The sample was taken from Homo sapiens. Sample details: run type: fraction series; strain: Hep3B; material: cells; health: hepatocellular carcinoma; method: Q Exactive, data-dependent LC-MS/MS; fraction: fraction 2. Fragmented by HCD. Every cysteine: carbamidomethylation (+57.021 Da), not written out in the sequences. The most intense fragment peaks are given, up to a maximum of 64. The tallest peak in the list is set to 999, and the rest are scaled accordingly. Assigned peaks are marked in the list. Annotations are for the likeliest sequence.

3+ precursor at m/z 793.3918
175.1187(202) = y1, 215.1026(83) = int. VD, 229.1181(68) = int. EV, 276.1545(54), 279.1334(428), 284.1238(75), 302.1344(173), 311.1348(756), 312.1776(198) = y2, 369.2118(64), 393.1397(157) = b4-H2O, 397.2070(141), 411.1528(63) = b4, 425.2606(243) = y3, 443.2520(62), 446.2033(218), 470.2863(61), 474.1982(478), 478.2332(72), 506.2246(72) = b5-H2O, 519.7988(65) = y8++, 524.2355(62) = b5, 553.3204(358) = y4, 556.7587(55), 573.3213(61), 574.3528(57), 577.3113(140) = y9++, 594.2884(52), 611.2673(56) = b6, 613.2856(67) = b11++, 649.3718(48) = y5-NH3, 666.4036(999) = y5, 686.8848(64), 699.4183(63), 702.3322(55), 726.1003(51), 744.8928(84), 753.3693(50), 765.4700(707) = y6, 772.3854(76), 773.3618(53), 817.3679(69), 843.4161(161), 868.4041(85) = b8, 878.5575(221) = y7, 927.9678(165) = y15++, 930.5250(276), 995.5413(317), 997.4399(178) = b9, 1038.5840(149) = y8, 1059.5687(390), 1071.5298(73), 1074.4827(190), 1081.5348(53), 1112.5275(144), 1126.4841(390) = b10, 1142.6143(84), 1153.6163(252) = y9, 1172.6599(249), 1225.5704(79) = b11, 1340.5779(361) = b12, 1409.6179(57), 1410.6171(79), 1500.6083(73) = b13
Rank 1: (pyro)-QPDSLSKEEEVDCLVLQLHR
Estimated confidence: 99%
PTMs: cyclisation to pyroglutamate on the N-terminus | Formula: C101H164N28O36S | Cleavages seen: 15 of 19 | Protein match: MIF4G domain-containing protein (MIF4GD, A9UHW6) | Residues: 138-157 | Organism: Homo sapiens | Neutral mass: 2377.154 Da | Stretches of unproven order: Q1-S4, K7-E8